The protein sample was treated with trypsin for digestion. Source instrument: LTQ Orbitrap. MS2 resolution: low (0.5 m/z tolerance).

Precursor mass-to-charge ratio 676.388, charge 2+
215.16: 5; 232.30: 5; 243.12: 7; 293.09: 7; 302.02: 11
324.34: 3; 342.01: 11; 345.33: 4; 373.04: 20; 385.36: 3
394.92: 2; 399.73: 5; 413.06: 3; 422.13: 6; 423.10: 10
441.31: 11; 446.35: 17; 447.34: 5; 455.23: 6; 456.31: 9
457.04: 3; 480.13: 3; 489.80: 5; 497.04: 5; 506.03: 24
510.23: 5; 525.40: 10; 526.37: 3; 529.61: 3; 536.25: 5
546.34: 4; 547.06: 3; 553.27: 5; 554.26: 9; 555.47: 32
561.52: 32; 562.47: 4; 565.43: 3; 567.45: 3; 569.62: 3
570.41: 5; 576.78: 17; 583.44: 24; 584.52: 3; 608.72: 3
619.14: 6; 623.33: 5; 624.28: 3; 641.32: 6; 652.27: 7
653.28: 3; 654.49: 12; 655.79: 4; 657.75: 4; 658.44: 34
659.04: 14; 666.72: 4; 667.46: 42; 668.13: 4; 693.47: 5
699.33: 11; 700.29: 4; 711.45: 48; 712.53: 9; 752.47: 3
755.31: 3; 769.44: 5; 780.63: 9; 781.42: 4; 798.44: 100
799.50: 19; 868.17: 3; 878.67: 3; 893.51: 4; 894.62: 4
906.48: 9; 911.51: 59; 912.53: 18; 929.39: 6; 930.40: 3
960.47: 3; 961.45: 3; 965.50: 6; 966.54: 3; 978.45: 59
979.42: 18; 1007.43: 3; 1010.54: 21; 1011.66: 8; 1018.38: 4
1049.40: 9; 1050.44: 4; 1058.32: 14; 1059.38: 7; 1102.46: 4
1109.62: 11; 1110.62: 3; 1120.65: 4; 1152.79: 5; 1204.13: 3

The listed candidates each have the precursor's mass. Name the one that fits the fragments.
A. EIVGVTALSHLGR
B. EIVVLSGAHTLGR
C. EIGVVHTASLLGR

EIVVLSGAHTLGR, choice B. Ion types: b and y; matched: 11 for A, 23 for B and 10 for C.

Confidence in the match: 99%
Peak labels: y2 = 232.30 | y3 = 345.33 | y4 = 446.35 | y5 = 583.44 | y6 = 654.49 | y7 = 711.45 | y8 = 798.44 | y9 = 911.51 | y9²⁺ = 456.31 | y10 = 1010.54 | y10²⁺ = 506.03 | y11 = 1109.62 | y11²⁺ = 555.47 | b2 = 243.12 | b3 = 342.01 | b4 = 441.31 | b5 = 554.26 | b6 = 641.32 | b8 = 769.44 | b9 = 906.48 | b10 = 1007.43 | b11 = 1120.65 | y5-H2O = 565.43 | y7-H2O = 693.47 | y9-H2O = 893.51 | b3-H2O = 324.34 | b4-H2O = 423.10 | b6-H2O = 623.33 | p-H2O²⁺ = 667.46 | y4 M+1 = 447.34 | y5 M+1 = 584.52 | y7 M+1 = 712.53 | y8 M+1 = 799.50 | y9 M+1 = 912.53 | y10 M+1 = 1011.66 | y11 M+1 = 1110.62